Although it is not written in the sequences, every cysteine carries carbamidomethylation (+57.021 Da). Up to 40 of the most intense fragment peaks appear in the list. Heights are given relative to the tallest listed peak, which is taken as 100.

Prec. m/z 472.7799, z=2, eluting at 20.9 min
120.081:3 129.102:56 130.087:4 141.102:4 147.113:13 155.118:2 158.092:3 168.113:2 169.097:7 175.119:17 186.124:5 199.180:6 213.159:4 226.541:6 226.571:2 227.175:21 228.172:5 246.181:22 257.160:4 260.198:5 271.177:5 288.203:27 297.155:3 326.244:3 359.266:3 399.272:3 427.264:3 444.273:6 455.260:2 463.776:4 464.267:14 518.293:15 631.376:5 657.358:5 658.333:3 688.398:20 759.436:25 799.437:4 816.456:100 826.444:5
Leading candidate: KGAGITELR
Reliability: secure
Alternative assignments: none
Mods: none; Elemental formula: C40H73N13O13; Theoretical neutral mass: 943.5451 Da; Error: +0.2 ppm; Explained intensity: 61%; Backbone bonds with an ion: 7 of 8; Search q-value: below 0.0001
Identified fragments: y1 (175.12), y2 (288.20), y4 (518.29), y5 (631.38), y6 (688.40), y7 (759.44), y8 (816.46), b2 (186.12), b3 (257.16), b5 (427.26), b7 (657.36), y1-NH3 (158.09), y2-NH3 (271.18), y8-NH3 (799.44), b2-H2O (168.11), b2-NH3 (169.10), b4-NH3 (297.16), a5 (399.27), precursor-H2O^2 (463.78), precursor-NH3^2 (464.27)

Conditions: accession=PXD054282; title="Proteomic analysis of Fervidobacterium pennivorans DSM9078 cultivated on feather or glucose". Taxon: Fervidobacterium pennivorans DSM 9078. Experimental condition: strain: DSM 9078; genome: CP003260. Peptides were generated by digestion with trypsin. Data were collected on Orbitrap Exploris 480.